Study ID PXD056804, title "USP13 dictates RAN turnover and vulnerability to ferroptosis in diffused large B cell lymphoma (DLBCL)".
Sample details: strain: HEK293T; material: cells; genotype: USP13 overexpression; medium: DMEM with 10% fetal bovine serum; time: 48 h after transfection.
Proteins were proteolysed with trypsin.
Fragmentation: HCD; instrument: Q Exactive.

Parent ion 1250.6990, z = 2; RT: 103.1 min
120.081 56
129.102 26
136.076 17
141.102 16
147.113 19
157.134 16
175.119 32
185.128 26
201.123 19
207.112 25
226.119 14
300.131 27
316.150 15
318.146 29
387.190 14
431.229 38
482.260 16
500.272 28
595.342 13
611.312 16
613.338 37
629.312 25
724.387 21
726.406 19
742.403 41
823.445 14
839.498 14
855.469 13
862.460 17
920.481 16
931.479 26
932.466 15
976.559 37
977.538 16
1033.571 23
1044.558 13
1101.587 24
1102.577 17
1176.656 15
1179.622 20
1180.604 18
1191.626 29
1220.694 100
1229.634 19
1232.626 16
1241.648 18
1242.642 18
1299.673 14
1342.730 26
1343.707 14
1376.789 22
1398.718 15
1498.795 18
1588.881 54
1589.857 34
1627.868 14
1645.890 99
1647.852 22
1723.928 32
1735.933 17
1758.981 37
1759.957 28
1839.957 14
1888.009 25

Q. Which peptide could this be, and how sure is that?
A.
  ALLDSLQ[Deamidated]LGPDSLTVHLIHEVTK: 95%

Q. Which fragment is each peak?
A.
129.102 y(1)-H2O
147.113 y(1)
157.134 a(2)
185.128 b(2)
316.150 internal-LDS
482.260 b(5)-H2O
500.272 b(5)
595.342 b(6)-H2O
613.338 y(5)
724.387 b(7)-H2O
726.406 y(6)
742.403 b(7)
823.445 y(15)^2+
839.498 y(7)
855.469 b(8)
976.559 y(8)
1044.558 y(19)^2+
1176.656 y(10)
1376.789 y(12)
1588.881 y(14)
1627.868 y(15)-H2O
1645.890 y(15)
1758.981 y(16)
1888.009 b(18)

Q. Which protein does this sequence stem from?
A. Neutral alpha-glucosidase AB (GANAB, Q14697), residues 62 to 84.

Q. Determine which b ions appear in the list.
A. b2, b5, b7, b8 and b18.

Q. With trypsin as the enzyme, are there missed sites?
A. The peptide contains none.

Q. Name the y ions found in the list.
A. y1, y5, y6, y7, y8, y10, y12, y14, y15, y16 and y19.